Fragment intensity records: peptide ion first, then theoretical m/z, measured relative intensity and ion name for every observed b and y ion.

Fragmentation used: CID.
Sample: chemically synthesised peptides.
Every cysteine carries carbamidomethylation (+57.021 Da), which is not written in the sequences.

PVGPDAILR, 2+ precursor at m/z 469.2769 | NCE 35
741.425:100 "y(7)"
197.128:20 "b(2)"
684.404:12 "y(6)"
840.494:8 "y(8)"
254.150:7 "b(3)"
371.216:4 "y(7)^2"
420.751:4 "y(8)^2"
342.706:3 "y(6)^2"
175.119:2 "y(1)"
288.203:2 "y(2)"
401.287:2 "y(3)"
472.324:2 "y(4)"
587.351:2 "y(5)"
650.351:1 "b(7)"

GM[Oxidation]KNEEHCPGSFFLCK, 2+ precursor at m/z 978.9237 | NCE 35
955.471:100 "y(8)"
1115.501:50 "y(9)"
876.895:33 "y(14)^2"
905.871:33 "b(15)^2"
1002.377:33 "b(8)"
1252.560:33 "y(10)"
842.346:22 "b(7)"
567.296:17 "y(4)"
1381.603:17 "y(11)"
1650.704:17 "b(14)"
307.143:11 "y(2)"
705.287:11 "b(6)"
714.364:11 "y(5)"
801.396:11 "y(6)"
812.848:11 "y(13)^2"
825.856:11 "b(14)^2"
950.413:11 "y(15)^2"
1390.551:11 "b(12)"
1537.620:11 "b(13)"
1624.688:11 "y(13)"
420.228:6 "y(3)"
576.245:6 "b(5)"
769.314:6 "b(13)^2"
858.418:6 "y(7)"
1243.483:6 "b(11)"
1510.645:6 "y(12)"

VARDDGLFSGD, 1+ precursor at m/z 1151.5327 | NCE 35
557.268:100 "b(5)"
1018.495:29 "b(10)"
442.241:13 "b(4)"
981.427:10 "y(9)"
874.442:8 "b(8)"
961.474:6 "b(9)"
710.299:5 "y(7)"
727.373:4 "b(7)"
1052.464:3 "y(10)"
425.167:2 "y(4)"
614.289:2 "b(6)"

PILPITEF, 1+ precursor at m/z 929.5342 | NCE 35
606.313:100 "y(5)"
764.455:36 "b(7)"
719.397:25 "y(6)"
534.365:11 "b(5)"
635.413:11 "b(6)"
396.177:6 "y(3)"
324.228:4 "b(3)"
421.281:4 "b(4)"

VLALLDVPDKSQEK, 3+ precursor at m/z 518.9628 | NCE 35
671.864:100 "y(12)^2"
579.804:10 "y(10)^2"
213.160:8 "b(2)"
728.406:7 "y(13)^2"
636.346:6 "y(11)^2"
465.748:4 "y(8)^2"
284.197:3 "b(3)"
397.281:2 "b(4)"
416.214:1 "y(7)^2"
625.392:1 "b(6)"

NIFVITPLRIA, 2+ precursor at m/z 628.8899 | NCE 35
584.366:100 "b(10)^2"
670.425:85 "y(6)"
783.509:66 "y(7)"
569.377:55 "y(5)"
527.824:36 "b(9)^2"
587.355:35 "b(5)"
474.271:32 "b(4)"
375.203:25 "b(3)"
571.868:24 "y(10)^2"
882.577:21 "y(8)"
1029.646:21 "y(9)"
515.326:16 "y(9)^2"
688.403:14 "b(6)"
1054.641:13 "b(9)"
228.134:8 "b(2)"
359.240:4 "y(3)"
472.324:3 "y(4)"
898.540:3 "b(8)"
203.139:2 "y(2)"
785.456:2 "b(7)"

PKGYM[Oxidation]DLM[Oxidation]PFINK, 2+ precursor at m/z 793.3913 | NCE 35
618.361:100 "y(5)"
968.422:67 "b(8)"
708.302:47 "b(6)"
1360.628:47 "y(11)"
878.480:40 "y(7)"
765.396:33 "y(6)"
1325.627:33 "b(11)"
720.339:27 "b(12)^2"
261.156:20 "y(2)"
744.865:20 "y(12)^2"
821.386:20 "b(7)"
374.240:13 "y(3)"
663.317:13 "b(11)^2"
993.507:13 "y(8)"
1212.543:13 "b(10)"
593.275:7 "b(5)"
1140.543:7 "y(9)"

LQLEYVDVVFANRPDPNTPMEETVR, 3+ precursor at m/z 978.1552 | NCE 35
1346.158:100 "y(23)^2"
1225.094:45 "y(21)^2"
937.447:39 "y(16)^2"
1143.563:39 "y(20)^2"
1289.616:38 "y(22)^2"
1173.557:30 "y(10)"
1094.029:23 "y(19)^2"
863.912:18 "y(15)^2"
828.394:16 "y(14)^2"
1036.526:14 "b(18)^2"
960.504:11 "b(8)"
1330.139:10 "b(23)^2"
861.435:8 "b(7)"
986.981:8 "y(17)^2"
1059.572:7 "b(9)"
771.372:6 "y(13)^2"
1385.637:6 "y(12)"
746.408:5 "b(6)"
1277.678:5 "b(11)"
693.322:4 "y(12)^2"
774.414:4 "b(13)^2"
880.454:4 "b(15)^2"
1206.641:4 "b(10)"
484.277:3 "b(4)"
587.282:3 "y(10)^2"
647.340:3 "b(5)"
928.981:3 "b(16)^2"
962.461:3 "y(8)"
1547.822:3 "b(13)"
355.234:2 "b(3)"
764.361:2 "y(6)"
822.941:2 "b(14)^2"
1076.504:2 "y(9)"
1085.052:2 "b(19)^2"
1215.094:2 "b(21)^2"
1288.584:2 "y(11)"
504.278:1 "y(4)"
538.756:1 "y(9)^2"
633.320:1 "y(5)"
1150.573:1 "b(20)^2"

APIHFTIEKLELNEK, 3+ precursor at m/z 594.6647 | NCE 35
750.906:100 "y(12)^2"
807.448:56 "y(13)^2"
682.377:44 "y(11)^2"
745.409:35 "y(6)"
575.835:27 "b(10)^2"
566.309:22 "b(5)"
632.325:21 "y(5)"
909.483:18 "b(8)"
503.282:14 "y(4)"
818.441:12 "b(14)^2"
437.256:11 "y(7)^2"
608.843:8 "y(10)^2"
780.440:7 "b(7)"
873.504:7 "y(7)"
640.356:6 "b(11)^2"
855.975:6 "y(14)^2"
419.240:5 "b(4)"
519.293:5 "b(9)^2"
667.356:5 "b(6)"
753.919:5 "b(13)^2"
558.319:4 "y(9)^2"
696.898:4 "b(12)^2"
373.208:3 "y(6)^2"
390.198:3 "y(3)"
501.777:3 "y(8)^2"
1002.547:3 "y(8)"
1037.578:3 "b(9)"
1216.678:3 "y(10)"
276.155:2 "y(2)"
282.181:2 "b(3)"
390.724:2 "b(7)^2"
455.245:2 "b(8)^2"
1115.631:2 "y(9)"
1363.747:1 "y(11)"

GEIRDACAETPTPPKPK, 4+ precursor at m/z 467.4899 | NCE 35
560.963:100 "y(15)^3"
533.301:41 "y(10)^2"
401.679:24 "b(7)^2"
433.261:19 "y(8)^2"
497.782:19 "y(9)^2"
566.366:18 "y(5)"
523.268:16 "y(14)^3"
613.316:16 "y(11)^2"
456.257:14 "b(4)"
437.198:11 "b(8)^2"
187.071:10 "b(2)"
642.321:10 "b(6)"
283.687:9 "y(5)^2"
501.719:9 "b(9)^2"
552.243:9 "b(10)^2"
382.737:8 "y(7)^2"
409.213:8 "y(11)^3"
321.664:7 "b(6)^2"
600.769:5 "b(11)^2"
651.293:5 "b(12)^2"
355.869:3 "y(10)^3"
541.931:3 "b(15)^3"
571.283:3 "b(5)"
764.466:3 "y(7)"
802.351:3 "b(7)"
244.166:2 "y(2)"
300.155:2 "b(3)"
574.282:2 "b(16)^3"
332.190:1 "y(9)^3"
334.211:1 "y(6)^2"
603.977:1 "y(16)^3"
648.834:1 "y(12)^2"
706.348:1 "y(13)^2"
873.388:1 "b(8)"

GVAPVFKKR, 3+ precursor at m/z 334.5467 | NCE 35
423.271:100 "y(7)^2"
414.261:15 "b(8)^2"
387.753:11 "y(6)^2"
157.097:7 "b(2)"
350.213:2 "b(7)^2"
228.134:1 "b(3)"

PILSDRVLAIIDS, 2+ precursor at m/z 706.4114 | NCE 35
894.541:100 "b(8)"
447.245:33 "y(4)"
518.282:33 "y(5)"
781.457:23 "b(7)"
965.578:23 "b(9)"
1201.679:23 "y(11)"
1088.595:16 "y(10)"
631.366:11 "y(6)"
682.388:8 "b(6)"
324.228:6 "b(3)"
341.698:6 "b(6)^2"
886.536:6 "y(8)"
211.144:5 "b(2)"
526.287:5 "b(5)"
596.377:5 "b(11)^2"
653.890:5 "b(12)^2"
1001.563:5 "y(9)"
391.232:3 "b(7)^2"
411.260:3 "b(4)"
501.285:2 "y(9)^2"
730.435:2 "y(7)"